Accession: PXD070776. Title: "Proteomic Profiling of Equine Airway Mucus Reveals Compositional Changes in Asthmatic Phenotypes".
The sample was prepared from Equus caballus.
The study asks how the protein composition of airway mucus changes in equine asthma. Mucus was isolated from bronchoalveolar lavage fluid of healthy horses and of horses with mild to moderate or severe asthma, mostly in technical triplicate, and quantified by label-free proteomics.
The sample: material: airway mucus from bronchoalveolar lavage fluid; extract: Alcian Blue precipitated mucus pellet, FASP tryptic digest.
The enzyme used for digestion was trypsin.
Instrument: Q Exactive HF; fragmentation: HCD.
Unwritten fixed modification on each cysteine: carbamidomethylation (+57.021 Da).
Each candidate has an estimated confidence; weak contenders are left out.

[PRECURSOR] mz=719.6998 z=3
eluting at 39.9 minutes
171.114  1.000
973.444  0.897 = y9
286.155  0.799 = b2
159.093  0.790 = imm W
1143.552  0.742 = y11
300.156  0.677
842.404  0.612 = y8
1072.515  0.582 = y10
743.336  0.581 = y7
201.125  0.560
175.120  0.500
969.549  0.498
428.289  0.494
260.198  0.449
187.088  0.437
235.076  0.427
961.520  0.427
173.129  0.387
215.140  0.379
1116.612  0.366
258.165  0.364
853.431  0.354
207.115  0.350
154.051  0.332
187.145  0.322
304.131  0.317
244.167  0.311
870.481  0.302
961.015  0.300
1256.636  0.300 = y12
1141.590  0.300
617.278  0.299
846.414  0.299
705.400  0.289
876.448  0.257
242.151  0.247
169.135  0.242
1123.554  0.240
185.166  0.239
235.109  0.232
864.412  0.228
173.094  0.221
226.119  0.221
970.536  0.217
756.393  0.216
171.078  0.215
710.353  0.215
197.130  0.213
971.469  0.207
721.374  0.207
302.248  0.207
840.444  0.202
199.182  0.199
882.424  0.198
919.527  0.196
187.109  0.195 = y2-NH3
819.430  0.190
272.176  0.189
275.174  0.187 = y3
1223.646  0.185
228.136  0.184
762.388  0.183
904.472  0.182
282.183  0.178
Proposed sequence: VWLTTDGQLAVMVSDEHAGK (prob. 90%)
Mods: none | Bond coverage: 8 of 19 | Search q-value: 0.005 | Source protein: Fc gamma binding protein (FCGBP, A0A3Q2I7S8) | Taxon: Equus caballus | Residues the ladder does not order: V1-W2, L3-Q8, S14-H17, A18-K20